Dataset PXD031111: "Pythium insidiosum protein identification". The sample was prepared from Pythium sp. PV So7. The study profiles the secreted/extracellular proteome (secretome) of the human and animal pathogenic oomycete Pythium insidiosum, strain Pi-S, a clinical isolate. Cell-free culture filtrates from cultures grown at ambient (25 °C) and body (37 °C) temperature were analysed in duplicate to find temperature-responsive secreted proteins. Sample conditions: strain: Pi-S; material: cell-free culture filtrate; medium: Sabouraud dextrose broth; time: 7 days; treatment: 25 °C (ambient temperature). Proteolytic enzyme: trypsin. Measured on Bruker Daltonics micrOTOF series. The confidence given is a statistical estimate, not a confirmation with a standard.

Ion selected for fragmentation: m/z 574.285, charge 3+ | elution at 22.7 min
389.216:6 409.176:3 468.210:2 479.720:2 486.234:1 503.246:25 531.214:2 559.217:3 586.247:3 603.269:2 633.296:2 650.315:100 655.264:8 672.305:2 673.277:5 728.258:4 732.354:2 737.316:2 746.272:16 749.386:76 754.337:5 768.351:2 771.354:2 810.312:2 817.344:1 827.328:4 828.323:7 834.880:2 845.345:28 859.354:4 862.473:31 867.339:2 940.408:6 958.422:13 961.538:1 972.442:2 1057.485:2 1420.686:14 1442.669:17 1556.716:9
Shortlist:
* ATNPSDC[Propionamide]VLVFNDVR (prob. 40%)
Neutral mass: 1719.833 Da
What each peak is:
m/z 389.216: y3
m/z 486.234: y4-NH3
m/z 503.246: y4
m/z 586.247: b6
m/z 633.296: y5-NH3
m/z 650.315: y5
m/z 732.354: y6-NH3
m/z 749.386: y6
m/z 859.354: b8
m/z 862.473: y7
m/z 961.538: y8
m/z 972.442: b9